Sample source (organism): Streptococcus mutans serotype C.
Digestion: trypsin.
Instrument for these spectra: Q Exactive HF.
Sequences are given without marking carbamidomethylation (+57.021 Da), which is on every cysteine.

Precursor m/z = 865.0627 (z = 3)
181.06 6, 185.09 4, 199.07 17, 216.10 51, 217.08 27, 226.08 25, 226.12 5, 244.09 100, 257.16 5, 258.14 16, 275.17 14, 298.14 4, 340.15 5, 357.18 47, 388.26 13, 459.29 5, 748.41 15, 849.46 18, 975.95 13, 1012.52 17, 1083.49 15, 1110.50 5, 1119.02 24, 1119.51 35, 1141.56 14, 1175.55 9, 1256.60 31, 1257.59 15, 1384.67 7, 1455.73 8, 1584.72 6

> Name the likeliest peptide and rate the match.
1. NEIASESYDEAKDEYTSTTALQK (99%)

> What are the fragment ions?
275.17 -> y2 | 388.26 -> y3 | 459.29 -> y4 | 748.41 -> y7 | 849.46 -> y8 | 1012.52 -> y9 | 1141.56 -> y10 | 1256.60 -> y11 | 1384.67 -> y12 | 1455.73 -> y13 | 1083.49 -> y19++ | 1119.02 -> y20++ | 1175.55 -> y21++ | 244.09 -> b2 | 357.18 -> b3 | 257.16 -> y2-H2O | 258.14 -> y2-NH3 | 1110.50 -> y20-NH3++ | 226.08 -> b2-H2O | 340.15 -> b3-NH3 | 216.10 -> a2